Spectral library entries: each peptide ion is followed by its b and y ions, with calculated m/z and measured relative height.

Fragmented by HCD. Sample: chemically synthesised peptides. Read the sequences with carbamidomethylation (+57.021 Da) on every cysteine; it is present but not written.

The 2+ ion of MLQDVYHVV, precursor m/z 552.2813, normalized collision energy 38
<peaks>
{118.086, 8} = y1
{245.132, 33} = b2
{354.214, 100} = y3
{373.190, 6} = b3
{488.217, 32} = b4
{517.277, 42} = y4
{587.286, 5} = b5
{616.345, 11} = y5
{731.372, 22} = y6
{859.431, 17} = y7
</peaks>

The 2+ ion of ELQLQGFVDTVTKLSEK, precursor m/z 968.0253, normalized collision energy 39
<peaks>
{147.113, 26} = y1
{243.134, 44} = b2
{363.187, 42} = y3
{371.193, 100} = b3
{476.271, 36} = y4
{484.277, 8} = b4
{560.316, 7} = y10(2+)
{604.366, 33} = y5
{705.414, 45} = y6
{804.483, 8} = y7
{905.530, 9} = y8
{1020.557, 15} = y9
{1119.626, 8} = y10
{1323.715, 6} = y12
</peaks>

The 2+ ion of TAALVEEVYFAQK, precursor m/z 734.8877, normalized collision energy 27
<peaks>
{147.113, 6} = y1
{173.092, 34} = b2
{244.129, 85} = b3
{275.171, 6} = y2
{346.208, 16} = y3
{357.213, 44} = b4
{456.282, 15} = b5
{493.277, 21} = y4
{507.251, 1} = y8(2+)
{556.785, 4} = y9(2+)
{585.324, 4} = b6
{613.327, 2} = y10(2+)
{648.845, 1} = y11(2+)
{656.340, 28} = y5
{714.367, 6} = b7
{755.409, 18} = y6
{813.435, 4} = b8
{884.451, 30} = y7
{976.499, 2} = b9
{1013.494, 100} = y8
{1112.562, 78} = y9
{1123.567, 1} = b10
{1225.646, 22} = y10
{1296.683, 18} = y11
{1367.721, 1} = y12
</peaks>

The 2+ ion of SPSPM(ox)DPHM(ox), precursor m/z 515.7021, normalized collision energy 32
<peaks>
{166.053, 16} = y1
{185.092, 43} = b2
{272.124, 17} = b3
{303.112, 21} = y2
{380.144, 21} = y6(2+)
{400.165, 100} = y3
{423.660, 4} = y7(2+)
{472.186, 7} = y8(2+)
{631.239, 23} = b6
{662.227, 6} = y5
{759.280, 35} = y6
{846.312, 21} = y7
</peaks>

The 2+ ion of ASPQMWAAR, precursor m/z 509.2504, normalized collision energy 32
<peaks>
{159.076, 9} = b2
{175.119, 21} = y1
{246.156, 5} = y2
{317.193, 8} = y3
{430.216, 100} = y7(2+)
{473.732, 4} = y8(2+)
{503.272, 28} = y4
{634.313, 65} = y5
{762.372, 41} = y6
{859.424, 29} = y7
</peaks>